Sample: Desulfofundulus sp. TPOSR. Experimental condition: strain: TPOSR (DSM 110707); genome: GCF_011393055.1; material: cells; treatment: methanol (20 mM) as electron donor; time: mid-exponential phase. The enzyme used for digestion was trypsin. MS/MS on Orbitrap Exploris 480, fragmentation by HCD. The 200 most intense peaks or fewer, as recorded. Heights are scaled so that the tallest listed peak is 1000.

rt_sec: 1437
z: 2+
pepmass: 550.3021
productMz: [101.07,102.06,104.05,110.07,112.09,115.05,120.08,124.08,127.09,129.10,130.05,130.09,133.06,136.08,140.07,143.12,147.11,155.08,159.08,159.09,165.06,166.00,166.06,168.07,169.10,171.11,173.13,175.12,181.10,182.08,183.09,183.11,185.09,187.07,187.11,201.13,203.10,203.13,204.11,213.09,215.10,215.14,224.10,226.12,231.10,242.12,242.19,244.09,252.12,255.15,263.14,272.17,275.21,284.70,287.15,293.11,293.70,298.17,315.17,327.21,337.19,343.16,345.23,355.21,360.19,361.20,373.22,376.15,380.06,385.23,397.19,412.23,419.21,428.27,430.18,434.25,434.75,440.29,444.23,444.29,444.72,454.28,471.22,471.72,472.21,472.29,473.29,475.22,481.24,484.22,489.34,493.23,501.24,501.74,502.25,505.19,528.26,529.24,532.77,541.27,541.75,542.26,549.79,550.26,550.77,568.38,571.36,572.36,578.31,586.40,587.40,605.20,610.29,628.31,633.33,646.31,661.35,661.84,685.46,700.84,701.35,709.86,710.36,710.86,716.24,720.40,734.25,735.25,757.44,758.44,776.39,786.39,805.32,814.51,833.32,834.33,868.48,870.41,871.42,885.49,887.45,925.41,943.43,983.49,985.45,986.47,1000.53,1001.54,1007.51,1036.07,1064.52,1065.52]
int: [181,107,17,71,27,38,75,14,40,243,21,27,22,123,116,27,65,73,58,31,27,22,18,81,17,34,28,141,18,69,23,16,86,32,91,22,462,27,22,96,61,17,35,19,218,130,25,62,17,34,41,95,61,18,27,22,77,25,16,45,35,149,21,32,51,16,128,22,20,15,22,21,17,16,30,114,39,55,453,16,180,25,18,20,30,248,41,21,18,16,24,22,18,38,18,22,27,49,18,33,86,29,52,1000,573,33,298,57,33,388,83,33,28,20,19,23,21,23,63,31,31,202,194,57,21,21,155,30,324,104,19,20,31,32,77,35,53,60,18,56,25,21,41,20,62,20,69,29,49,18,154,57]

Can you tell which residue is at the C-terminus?
Arginine (R)

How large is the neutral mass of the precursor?
1098.590 Da, from (m/z − 1.00728) × 2.

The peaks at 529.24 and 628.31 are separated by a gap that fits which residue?
The distance between the peaks is 99.07, which fits the residue mass of valine (V), 99.07.

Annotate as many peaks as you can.
175.12	y(1)
272.17	y(2)
373.22	y(3)
472.29	y(4)
571.36	y(5)
757.44	y(6)
885.49	y(7)
1000.53	y(8)
215.10	b(2)
343.16	b(3)
529.24	b(4)
628.31	b(5)
255.15	y(2)-NH3
454.28	y(4)-H2O
868.48	y(7)-NH3
434.25	y(7)-H2O++
983.49	y(8)-NH3
187.11	a(2)
315.17	a(3)
501.24	a(4)
385.23	int. WVV
430.18	int. DQW
101.07	Q immonium
112.09	R-NH3 immonium
159.09	W immonium
434.75	y(7)-H2O++ isotope
473.29	y(4) isotope
572.36	y(5) isotope
758.44	y(6) isotope
1001.54	y(8) isotope

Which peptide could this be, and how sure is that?
VDQWVVTPR
Confidence: very high